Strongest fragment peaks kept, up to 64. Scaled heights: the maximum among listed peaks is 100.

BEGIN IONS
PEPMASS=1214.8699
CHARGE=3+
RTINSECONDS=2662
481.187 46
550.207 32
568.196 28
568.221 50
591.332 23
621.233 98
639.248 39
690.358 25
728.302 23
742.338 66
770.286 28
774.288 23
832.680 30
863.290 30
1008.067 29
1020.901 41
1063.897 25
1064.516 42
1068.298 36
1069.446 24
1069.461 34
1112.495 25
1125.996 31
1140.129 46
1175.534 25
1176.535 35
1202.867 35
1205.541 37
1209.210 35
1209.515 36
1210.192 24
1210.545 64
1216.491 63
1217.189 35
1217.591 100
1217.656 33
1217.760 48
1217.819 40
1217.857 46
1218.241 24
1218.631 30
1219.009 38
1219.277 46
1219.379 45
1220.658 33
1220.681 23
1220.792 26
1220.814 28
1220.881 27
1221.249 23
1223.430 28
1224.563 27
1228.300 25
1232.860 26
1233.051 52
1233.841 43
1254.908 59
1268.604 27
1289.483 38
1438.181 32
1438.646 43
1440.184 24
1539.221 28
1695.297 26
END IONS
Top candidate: C(+39.99)IHSSAMPQNYQDSLGHEVIVNNQC(+57.02)STNSLQK [outside chance, 35%]; or another sequence or form [favoured, 65%]
Precursor neutral mass: 3641.588 Da
Peak labels: {"481.187": "b4", "550.207": "b5-H2O", "568.221": "b5", "621.233": "b6-H2O", "639.248": "b6", "770.286": "b7", "1064.516": "y19++", "1069.461": "b19++", "1125.996": "b20++", "1175.534": "b21++", "1209.210": "precursor-NH3+++"}

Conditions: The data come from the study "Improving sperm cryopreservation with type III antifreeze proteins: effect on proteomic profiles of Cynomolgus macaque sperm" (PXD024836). Experimental condition: organism: Macaca fascicularis; material: sperm. The sample was digested using trypsin. Spectrometer: timsTOF Pro.